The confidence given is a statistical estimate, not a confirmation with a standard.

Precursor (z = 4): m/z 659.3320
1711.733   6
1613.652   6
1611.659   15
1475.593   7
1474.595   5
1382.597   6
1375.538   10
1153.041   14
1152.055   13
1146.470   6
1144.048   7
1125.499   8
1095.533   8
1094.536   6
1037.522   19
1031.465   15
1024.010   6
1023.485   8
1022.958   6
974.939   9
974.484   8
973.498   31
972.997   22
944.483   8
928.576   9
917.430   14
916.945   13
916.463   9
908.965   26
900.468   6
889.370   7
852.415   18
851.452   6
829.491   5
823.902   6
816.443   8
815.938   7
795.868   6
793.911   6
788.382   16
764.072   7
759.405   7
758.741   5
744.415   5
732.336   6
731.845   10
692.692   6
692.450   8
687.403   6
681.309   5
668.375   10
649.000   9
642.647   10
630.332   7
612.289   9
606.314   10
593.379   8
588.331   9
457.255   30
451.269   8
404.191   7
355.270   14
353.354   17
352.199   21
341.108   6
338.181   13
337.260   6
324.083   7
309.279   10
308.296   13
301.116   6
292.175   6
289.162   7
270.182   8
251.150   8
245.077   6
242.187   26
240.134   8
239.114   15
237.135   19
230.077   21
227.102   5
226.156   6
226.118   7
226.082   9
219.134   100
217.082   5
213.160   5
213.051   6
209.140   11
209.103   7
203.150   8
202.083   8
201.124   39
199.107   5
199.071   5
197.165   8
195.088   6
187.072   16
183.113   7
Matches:
#1 IKITHVHVHMRYDADAGENDLSL: confident
PTMs: none
Intensity explained: 41%
Bond coverage: 15 of 22
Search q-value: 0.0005
Protein: Vitamin K-dependent protein Z (PROZ, P22891)
Residues: 242-264
Taxon: Homo sapiens
Residues the ladder does not order: I1-K2, T4-H5, H9-D13, S22-L23
Annotated peaks:
219.134	y2
201.124	y2-H2O
973.498	b17^2+i
242.187	b2
908.965	b15^2
972.997	b17^2
352.199	ITH internal
1037.522	b18^2
355.270	b3
338.181	THV internal
1152.055	b20^2
606.314	b15^3
668.375	b11-NH3^2
649.000	b17^3
928.576	b8
944.483	b16^2
593.379	b5
692.450	b6
816.443	b13^2+i
451.269	ITHV internal
815.938	b13^2
900.468	b15-NH3^2
851.452	b14^2
301.116	GEN internal
337.260	b3-H2O
1094.536	b19^2
829.491	b7
681.309	y18^3

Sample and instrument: Species of origin: Homo sapiens. Sample details: material: urine; method: CE-MS/MS, Orbitrap Velos, positive mode, HCD. No protease was added before measurement.